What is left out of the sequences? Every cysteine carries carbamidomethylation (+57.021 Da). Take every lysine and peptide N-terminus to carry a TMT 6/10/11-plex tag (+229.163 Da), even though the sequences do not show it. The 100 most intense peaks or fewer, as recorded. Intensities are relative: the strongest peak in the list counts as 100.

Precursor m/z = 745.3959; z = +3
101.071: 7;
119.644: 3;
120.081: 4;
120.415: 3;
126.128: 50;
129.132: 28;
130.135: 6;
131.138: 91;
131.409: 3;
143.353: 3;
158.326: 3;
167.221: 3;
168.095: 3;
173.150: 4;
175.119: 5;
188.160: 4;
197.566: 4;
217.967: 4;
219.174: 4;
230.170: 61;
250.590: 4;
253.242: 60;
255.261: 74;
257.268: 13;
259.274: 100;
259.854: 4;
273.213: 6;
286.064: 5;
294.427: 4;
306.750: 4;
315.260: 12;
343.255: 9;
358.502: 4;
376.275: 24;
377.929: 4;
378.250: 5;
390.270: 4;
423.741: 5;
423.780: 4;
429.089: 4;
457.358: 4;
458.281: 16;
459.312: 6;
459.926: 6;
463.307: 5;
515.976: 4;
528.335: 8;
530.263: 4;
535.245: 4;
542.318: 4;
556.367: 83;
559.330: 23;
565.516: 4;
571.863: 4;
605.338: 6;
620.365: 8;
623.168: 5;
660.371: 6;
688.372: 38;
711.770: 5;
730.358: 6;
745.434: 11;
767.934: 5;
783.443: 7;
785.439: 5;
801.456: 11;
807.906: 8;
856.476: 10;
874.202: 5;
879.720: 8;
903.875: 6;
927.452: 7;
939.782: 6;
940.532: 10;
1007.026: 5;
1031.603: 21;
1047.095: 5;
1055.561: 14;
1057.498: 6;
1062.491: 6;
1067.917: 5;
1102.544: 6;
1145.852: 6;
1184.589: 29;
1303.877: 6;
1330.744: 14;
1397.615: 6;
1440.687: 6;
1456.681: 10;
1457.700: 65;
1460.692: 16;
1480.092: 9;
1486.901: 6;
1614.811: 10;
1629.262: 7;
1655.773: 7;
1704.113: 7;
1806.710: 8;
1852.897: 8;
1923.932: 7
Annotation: 376.275 [y1 +K] | 620.365 [y3 +PM[+15.9949]] | 343.255 [b1 +L] | 559.330 [b3 +TD] | 688.372 [b4 +E] | 801.456 [b5 +I] | 1614.811 [b12] | 807.906 [b12++] | 459.312 [y2-CH4SO] | 556.367 [y3-CH4SO] | 785.439 [y5-CH4SO] | 856.476 [y6-CH4SO] | 783.443 [b5-H2O] | 940.532 [b6-NH3] | 1055.561 [b7-NH3] | 315.260 [a1] | 230.170 [tag ion] | 126.128 [reporter] | 129.132 [reporter] | 130.135 [reporter] | 131.138 [reporter]
Best candidate: LTDEIRDEIANDPM[+15.9949]K
Posterior probability: 90%
Modified residues: oxidation on M14 | Calculated monoisotopic mass: 2233.1666 Da | Mass error: -0.3 ppm | Backbone bonds with an ion: 6 of 14 | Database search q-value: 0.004 | Precursor neutral mass: 2233.166 Da | Order taken from the database: T2-D3, R6-D12, P13-M14

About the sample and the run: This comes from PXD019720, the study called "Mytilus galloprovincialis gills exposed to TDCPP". The sample was taken from Mytilus galloprovincialis. Protease: trypsin. Mass spectrometer used: LTQ Orbitrap Elite.